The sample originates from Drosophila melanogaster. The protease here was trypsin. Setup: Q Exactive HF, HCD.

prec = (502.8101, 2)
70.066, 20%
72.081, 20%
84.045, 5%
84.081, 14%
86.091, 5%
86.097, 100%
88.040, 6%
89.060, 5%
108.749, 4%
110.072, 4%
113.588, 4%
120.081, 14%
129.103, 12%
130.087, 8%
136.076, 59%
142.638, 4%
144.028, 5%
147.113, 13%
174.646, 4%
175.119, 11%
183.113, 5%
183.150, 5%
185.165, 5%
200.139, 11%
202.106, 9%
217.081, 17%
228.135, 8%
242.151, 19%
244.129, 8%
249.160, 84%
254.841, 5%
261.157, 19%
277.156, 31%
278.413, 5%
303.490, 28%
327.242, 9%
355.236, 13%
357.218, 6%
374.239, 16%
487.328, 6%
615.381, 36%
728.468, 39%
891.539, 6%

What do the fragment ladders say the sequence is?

Converting the precursor at m/z 502.8101 (2+) to neutral mass gives 1003.606 Da.

We read the y series from the C-terminus, starting from water plus a proton (19.018):
y1 147.113: +128.095 = K
y2 261.157: +114.044 = N
y3 374.239: +113.082 = L/I
y4 487.328: +113.089 = L/I
y(n) 615.381: +128.053 = possibly Q, or A + G (order not shown)
y(n) 728.468: +113.087 = L/I
y(n) 891.539: +163.071 = Y
Intact peptide (MH+) less the final y ion: 113.07 = L/I

Reading, N- to C-terminus: LYL[128.053 Da]LLNK (unresolved stretches are given as masses). L is written for L/I.

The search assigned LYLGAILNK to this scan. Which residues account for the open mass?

128.053 Da is GA, whose residues add up to 128.059.
Peptide mass: 1003.607 Da (calculated).

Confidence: high
Fragment assignments: y1 +K at 147.11, y2 +N at 261.16, y3 +L at 374.24, y4 +I at 487.33, y6 +GA at 615.38, y7 +L at 728.47, y8 +Y at 891.54, b2 +LY at 277.16, y1-H2O at 129.10, y1-NH3 at 130.09, y2-NH3 at 244.13, y3-NH3 at 357.22, a2 at 249.16, int(LN-CO) at 200.14, int(LN) at 228.14, int(LGA) at 242.15, int(LGAI) at 355.24, imm(K-NH3) at 84.08, imm(L/I) at 86.10, imm(Y) at 136.08